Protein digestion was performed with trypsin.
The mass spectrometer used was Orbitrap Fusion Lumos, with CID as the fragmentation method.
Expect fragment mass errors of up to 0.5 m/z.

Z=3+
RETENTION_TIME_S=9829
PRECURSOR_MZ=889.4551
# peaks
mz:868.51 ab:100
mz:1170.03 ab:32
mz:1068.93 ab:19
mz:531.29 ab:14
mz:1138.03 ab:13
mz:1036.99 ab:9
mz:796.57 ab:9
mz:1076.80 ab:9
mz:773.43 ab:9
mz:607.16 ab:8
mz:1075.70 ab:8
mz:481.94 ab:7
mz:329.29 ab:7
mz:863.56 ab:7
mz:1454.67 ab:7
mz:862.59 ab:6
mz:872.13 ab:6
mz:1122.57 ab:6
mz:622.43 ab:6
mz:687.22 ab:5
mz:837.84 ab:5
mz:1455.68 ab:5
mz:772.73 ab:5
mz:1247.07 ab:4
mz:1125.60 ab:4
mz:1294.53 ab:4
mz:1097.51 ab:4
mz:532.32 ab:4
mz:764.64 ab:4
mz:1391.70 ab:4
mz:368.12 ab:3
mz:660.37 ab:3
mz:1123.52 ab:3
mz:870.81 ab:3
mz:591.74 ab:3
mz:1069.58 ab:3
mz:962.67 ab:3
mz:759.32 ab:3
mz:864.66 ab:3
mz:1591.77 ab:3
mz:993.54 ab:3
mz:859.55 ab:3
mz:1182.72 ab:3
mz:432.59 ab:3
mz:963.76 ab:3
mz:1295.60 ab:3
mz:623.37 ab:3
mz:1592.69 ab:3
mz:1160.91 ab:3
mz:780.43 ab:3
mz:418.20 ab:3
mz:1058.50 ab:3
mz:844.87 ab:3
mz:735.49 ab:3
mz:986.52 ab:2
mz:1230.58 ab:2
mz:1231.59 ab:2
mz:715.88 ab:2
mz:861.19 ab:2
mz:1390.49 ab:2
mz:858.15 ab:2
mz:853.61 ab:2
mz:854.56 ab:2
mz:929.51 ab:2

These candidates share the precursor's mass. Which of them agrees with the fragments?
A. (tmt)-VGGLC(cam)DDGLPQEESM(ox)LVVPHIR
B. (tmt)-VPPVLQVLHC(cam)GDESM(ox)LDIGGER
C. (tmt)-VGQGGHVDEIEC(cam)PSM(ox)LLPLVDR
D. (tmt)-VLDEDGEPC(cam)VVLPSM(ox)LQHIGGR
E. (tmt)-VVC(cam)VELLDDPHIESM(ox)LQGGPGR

B
Matched b and y ion counts: 4 for A, 23 for B, 7 for C, 5 for D and 6 for E.

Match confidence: 0.99
Fragment assignments: 1170.03 (y21 2+) | 1068.93 (b17 2+) | 531.29 (y5) | 796.57 (y14 2+) | 607.16 (b9 2+) | 1075.70 (b8) | 329.29 (b1) | 863.56 (b6) | 1454.67 (y13) | 1122.57 (y10) | 622.43 (b4) | 1455.68 (y13 13C) | 1294.53 (y12) | 532.32 (y5 13C) | 1123.52 (y10 13C) | 962.67 (b7) | 759.32 (y7) | 864.66 (b6 13C) | 1591.77 (y14) | 993.54 (y9) | 1295.60 (y12 13C) | 623.37 (b4 13C) | 1592.69 (y14 13C) | 418.20 (y4) | 735.49 (b5)